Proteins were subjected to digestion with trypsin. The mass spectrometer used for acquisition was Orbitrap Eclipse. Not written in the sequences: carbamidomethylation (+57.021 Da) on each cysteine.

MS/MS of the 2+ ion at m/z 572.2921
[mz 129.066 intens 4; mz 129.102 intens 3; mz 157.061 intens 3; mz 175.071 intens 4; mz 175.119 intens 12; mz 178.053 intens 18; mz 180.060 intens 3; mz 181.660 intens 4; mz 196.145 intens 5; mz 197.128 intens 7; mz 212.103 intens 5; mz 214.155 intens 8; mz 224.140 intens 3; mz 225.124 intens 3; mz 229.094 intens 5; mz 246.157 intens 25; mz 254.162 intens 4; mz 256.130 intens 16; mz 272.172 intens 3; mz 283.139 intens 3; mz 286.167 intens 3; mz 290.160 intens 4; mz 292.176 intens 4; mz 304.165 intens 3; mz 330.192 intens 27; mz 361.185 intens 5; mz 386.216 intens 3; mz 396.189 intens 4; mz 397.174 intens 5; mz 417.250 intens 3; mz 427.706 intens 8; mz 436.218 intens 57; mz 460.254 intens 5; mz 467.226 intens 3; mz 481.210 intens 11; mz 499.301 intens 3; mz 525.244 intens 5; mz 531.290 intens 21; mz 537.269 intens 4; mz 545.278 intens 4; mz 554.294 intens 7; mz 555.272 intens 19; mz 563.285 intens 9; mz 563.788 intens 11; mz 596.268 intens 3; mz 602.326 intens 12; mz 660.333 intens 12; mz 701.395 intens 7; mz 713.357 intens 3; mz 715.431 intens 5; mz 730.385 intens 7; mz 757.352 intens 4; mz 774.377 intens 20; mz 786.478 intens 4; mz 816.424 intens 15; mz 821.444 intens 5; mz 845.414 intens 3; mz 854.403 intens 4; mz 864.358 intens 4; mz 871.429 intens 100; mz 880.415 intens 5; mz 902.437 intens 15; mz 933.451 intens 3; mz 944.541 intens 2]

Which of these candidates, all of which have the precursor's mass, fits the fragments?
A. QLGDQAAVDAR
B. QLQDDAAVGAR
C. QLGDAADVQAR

Candidate A. Totals of matched b and y ions: 9 for A, 4 for B and 5 for C.

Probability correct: 99%
Assignments: 246.157: y2 | 531.290: y5 | 902.437: y9 | 175.119: y1 | 602.326: y6 | 563.788: prec-H2O^2+ iso1 | 563.285: prec-H2O^2+ | 214.155: a2 | 730.385: y7 | 460.254: y4 | 361.185: y3 | 880.415: b9-H2O | 397.174: b4-NH3 | 396.189: b4-H2O | 845.414: y8 | 596.268: b6-NH3 | 225.124: b2-NH3 | 224.140: b2-H2O | 713.357: y7-NH3